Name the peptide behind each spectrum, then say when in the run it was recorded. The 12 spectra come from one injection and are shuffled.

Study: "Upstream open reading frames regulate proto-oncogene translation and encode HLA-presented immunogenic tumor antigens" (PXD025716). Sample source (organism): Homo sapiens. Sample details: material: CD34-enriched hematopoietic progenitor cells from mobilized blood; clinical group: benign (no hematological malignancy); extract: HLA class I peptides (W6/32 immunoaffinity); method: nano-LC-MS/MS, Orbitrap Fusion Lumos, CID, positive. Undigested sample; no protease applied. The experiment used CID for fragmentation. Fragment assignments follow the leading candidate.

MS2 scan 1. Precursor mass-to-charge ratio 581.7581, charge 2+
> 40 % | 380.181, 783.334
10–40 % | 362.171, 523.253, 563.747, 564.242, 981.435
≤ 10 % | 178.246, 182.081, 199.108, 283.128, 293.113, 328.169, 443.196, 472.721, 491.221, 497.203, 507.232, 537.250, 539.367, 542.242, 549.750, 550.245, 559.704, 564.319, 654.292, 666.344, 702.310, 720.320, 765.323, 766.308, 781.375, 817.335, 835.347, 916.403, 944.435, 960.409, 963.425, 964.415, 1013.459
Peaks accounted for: 182.081: y(1) +Y; 283.128: y(2) +T; 380.181: y(3) +P; 720.320: y(6) +PNE; 835.347: y(7) +D; 328.169: b(3) +MPV; 443.196: b(4) +D; 654.292: b(6) +PN; 783.334: b(7) +E; 981.435: b(9) +PT; 362.171: y(3)-H2O; 702.310: y(6)-H2O; 817.335: y(7)-H2O; 916.403: y(8)-H2O; 1013.459: y(9)-H2O; 765.323: b(7)-H2O; 766.308: b(7)-NH3; 963.425: b(9)-H2O; 964.415: b(9)-NH3; 199.108: internal-PT; 523.253: internal-PVDPN
Top hit: MPVDPNEPTY 99%
Recorded at 49.4 min

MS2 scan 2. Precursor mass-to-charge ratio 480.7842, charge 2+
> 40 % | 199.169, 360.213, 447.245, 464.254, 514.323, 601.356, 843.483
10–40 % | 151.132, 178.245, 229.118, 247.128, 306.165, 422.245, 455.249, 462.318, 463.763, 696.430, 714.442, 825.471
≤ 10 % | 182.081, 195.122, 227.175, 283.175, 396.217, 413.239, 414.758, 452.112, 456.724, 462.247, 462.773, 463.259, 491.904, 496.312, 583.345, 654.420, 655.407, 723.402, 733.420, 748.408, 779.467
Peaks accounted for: 247.128: y(2) +EV; 360.213: y(3) +L; 447.245: y(4) +S; 748.408: y(7) +STL; 514.323: b(5); 601.356: b(6) +S; 714.442: b(7) +L; 843.483: b(8) +E; 229.118: y(2)-H2O; 496.312: b(5)-H2O; 583.345: b(6)-H2O; 696.430: b(7)-H2O; 825.471: b(8)-H2O
Top hit: VLSTLSLEV 99%
Recorded at 72.7 min

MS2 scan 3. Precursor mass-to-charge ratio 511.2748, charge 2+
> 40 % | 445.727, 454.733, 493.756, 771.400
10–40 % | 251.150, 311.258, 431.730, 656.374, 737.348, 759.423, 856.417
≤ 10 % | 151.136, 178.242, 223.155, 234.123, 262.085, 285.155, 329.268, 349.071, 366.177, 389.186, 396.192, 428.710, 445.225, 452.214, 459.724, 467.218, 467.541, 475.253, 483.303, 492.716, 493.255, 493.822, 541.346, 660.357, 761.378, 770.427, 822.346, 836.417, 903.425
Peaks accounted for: 541.346: y(5); 656.374: y(6) +D; 771.400: y(7) +D; 454.733: y(8)^2 +H; 251.150: b(2) +LH; 366.177: b(3) +D; 396.192: b(7)^2; 445.727: b(8)^2 +V; 223.155: a(2)
Top hit: LHDDRGPVL 99%
Likely also present: NAVEENKAF/2 at m/z 511.25, with 285.155: b(3); 737.348: y(6); 836.417: y(7); 856.417: b(8)
Recorded at 25.9 min

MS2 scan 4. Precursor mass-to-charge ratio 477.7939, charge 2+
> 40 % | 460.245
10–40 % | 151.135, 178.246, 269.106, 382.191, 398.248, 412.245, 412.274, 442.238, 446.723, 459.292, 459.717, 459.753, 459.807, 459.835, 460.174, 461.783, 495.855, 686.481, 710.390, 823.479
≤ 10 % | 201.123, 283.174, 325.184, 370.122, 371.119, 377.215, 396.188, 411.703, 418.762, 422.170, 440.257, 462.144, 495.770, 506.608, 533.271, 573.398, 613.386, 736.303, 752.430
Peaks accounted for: 573.398: y(5); 686.481: y(6) +I; 412.274: y(7)^2 +H; 269.106: b(2) +MH; 382.191: b(3) +I; 823.479: b(7); 412.245: b(7)^2
Top hit: MHIKSIIL 99%
Recorded at 45.2 min

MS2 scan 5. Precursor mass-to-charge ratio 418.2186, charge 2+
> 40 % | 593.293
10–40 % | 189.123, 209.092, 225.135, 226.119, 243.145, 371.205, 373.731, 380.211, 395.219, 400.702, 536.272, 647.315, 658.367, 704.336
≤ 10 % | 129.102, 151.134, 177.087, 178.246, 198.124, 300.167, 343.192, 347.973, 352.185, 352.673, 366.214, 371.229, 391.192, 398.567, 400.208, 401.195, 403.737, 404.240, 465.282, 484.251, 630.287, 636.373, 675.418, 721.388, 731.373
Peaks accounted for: 189.123: y(2) +GL; 352.185: y(3) +Y; 536.272: y(5) +PS; 593.293: y(6) +G; 721.388: y(7) +K; 243.145: b(2) +NK; 300.167: b(3) +G; 484.251: b(5) +PS; 647.315: b(6) +Y; 704.336: b(7) +G; 352.673: b(7)^2; 225.135: b(2)-H2O; 226.119: b(2)-NH3; 630.287: b(6)-NH3
Top hit: NKGPSYGL 99%
Recorded at 27.0 min

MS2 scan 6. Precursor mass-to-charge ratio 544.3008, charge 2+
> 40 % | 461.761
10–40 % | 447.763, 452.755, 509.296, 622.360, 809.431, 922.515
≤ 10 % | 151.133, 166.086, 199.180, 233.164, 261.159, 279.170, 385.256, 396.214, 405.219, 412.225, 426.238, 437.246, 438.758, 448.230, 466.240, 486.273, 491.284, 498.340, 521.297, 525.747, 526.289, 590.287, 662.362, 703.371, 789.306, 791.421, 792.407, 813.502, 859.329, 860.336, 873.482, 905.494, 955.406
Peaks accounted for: 166.086: y(1) +F; 279.170: y(2) +I; 426.238: y(3) +F; 622.360: y(5) +PV; 466.240: b(4); 662.362: b(6) +PV; 809.431: b(7) +F; 405.219: b(7)^2; 922.515: b(8) +I; 461.761: b(8)^2; 261.159: y(2)-H2O; 448.230: b(4)-H2O; 791.421: b(7)-H2O; 792.407: b(7)-NH3; 396.214: b(7)-H2O^2; 905.494: b(8)-NH3; 452.755: b(8)-H2O^2
Top hit: QHSIPVFIF 99%
Recorded at 74.1 min

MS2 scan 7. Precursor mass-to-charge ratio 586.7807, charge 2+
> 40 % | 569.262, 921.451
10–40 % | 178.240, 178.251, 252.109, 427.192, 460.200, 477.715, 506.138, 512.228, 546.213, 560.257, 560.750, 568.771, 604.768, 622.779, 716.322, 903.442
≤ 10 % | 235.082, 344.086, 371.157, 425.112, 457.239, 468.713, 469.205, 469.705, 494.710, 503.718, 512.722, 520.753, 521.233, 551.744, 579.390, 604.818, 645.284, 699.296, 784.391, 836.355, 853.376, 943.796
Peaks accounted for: 457.239: y(4); 784.391: y(7) +QQA; 921.451: y(8) +H; 252.109: b(2) +NH; 645.284: b(5) +HQQ; 716.322: b(6) +A; 853.376: b(7) +H; 427.192: b(7)^2; 477.715: b(8)^2 +T; 521.233: b(9)^2 +S; 903.442: y(8)-H2O; 520.753: y(9)-H2O^2; 235.082: b(2)-NH3; 371.157: b(3)-H2O; 699.296: b(6)-NH3; 836.355: b(7)-NH3; 468.713: b(8)-H2O^2; 469.205: b(8)-NH3^2; 512.228: b(9)-H2O^2; 512.722: b(9)-NH3^2; 469.705: b(8)-NH3^2 iso1
Top hit: NHHQQAHTSL 99%
Recorded at 12.5 min

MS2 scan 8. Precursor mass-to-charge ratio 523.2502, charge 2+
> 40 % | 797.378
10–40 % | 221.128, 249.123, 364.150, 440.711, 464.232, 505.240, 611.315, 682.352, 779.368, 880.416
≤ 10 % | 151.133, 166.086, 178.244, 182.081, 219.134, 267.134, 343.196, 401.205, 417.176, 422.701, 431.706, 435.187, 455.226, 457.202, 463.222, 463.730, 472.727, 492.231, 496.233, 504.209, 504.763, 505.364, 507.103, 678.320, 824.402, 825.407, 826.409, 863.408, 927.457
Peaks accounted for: 166.086: y(1) +F; 267.134: y(2) +T; 611.315: y(5) +SRT; 682.352: y(6) +A; 797.378: y(7) +D; 472.727: y(8)^2 +F; 249.123: b(2) +TF; 364.150: b(3) +D; 435.187: b(4) +A; 678.320: b(6) +SR; 779.368: b(7) +T; 880.416: b(8) +T; 440.711: b(8)^2; 417.176: b(4)-H2O; 504.209: b(5)-H2O; 431.706: b(8)-H2O^2; 221.128: a(2)
Top hit: TFDASRTTF 99%
Recorded at 39.7 min

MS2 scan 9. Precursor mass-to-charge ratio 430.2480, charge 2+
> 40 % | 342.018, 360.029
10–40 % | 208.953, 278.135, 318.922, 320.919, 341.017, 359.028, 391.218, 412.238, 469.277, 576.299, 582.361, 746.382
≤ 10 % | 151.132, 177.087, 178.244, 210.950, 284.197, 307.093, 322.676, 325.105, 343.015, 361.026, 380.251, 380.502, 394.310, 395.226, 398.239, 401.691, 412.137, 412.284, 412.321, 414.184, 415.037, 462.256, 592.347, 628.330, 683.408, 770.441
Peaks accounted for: 177.087: y(2) +SA; 278.135: y(3) +T; 391.218: y(4) +L; 462.256: y(5) +A; 576.299: y(7) +GG; 284.197: b(3) +GLI; 398.239: b(5) +GG; 469.277: b(6) +A; 582.361: b(7) +L; 683.408: b(8) +T; 770.441: b(9) +S
Top hit: GLIGGALTSA 99%
Recorded at 58.3 min

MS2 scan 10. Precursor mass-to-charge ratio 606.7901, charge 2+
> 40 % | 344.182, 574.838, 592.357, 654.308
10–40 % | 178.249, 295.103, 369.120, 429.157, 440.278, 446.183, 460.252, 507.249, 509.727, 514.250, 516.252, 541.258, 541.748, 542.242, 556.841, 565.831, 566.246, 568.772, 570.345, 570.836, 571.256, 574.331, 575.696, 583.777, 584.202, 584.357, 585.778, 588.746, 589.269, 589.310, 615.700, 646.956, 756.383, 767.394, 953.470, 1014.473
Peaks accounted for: 654.308: y(5); 767.394: y(6) +I; 953.470: y(7) +W; 446.183: b(3) +QMW; 516.252: b(8)^2; 429.157: b(3)-NH3; 541.258: b(4)-H2O; 542.242: b(4)-NH3; 756.383: b(6)-H2O; 1014.473: b(8)-NH3; 507.249: b(8)-H2O^2
Top hit: QMWISKQEY 99%
Recorded at 45.2 min

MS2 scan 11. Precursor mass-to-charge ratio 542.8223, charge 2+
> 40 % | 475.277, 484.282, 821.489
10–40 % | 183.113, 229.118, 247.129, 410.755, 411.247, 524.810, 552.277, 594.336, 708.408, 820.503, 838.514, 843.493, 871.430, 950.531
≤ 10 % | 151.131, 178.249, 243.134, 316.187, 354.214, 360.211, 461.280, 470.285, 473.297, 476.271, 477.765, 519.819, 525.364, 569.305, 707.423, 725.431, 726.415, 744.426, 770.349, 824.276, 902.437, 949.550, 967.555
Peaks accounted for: 247.129: y(2) +EV; 360.211: y(3) +L; 473.297: y(4) +L; 744.426: y(6) +RD; 843.493: y(7) +V; 725.431: b(6); 838.514: b(7) +L; 967.555: b(8) +E; 484.282: b(8)^2; 229.118: y(2)-H2O; 726.415: y(6)-H2O; 594.336: b(5)-H2O; 707.423: b(6)-H2O; 708.408: b(6)-NH3; 354.214: b(6)-H2O^2; 820.503: b(7)-H2O; 821.489: b(7)-NH3; 410.755: b(7)-H2O^2; 411.247: b(7)-NH3^2; 949.550: b(8)-H2O; 950.531: b(8)-NH3; 475.277: b(8)-H2O^2; 243.134: internal-LE
Top hit: QLVRDLLEV 99%
Recorded at 63.2 min

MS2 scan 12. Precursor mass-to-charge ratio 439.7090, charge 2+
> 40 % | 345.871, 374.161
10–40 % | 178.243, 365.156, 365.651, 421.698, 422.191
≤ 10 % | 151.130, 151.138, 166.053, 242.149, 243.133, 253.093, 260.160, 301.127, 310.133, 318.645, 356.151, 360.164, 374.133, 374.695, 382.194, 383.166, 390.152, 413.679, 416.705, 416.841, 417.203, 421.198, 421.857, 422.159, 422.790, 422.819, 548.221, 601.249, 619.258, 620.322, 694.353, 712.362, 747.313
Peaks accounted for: 260.160: y(2) +QL; 382.194: y(7)^2; 253.093: b(2) +DH; 390.152: b(3) +H; 548.221: b(5) +GT; 619.258: b(6) +A; 310.133: b(6)^2; 747.313: b(7) +Q; 374.161: b(7)^2; 242.149: y(2)-H2O; 243.133: y(2)-NH3; 601.249: b(6)-H2O; 301.127: b(6)-H2O^2; 365.156: b(7)-H2O^2; 365.651: b(7)-NH3^2
Top hit: DHHGTAQL 99%
Recorded at 13.9 min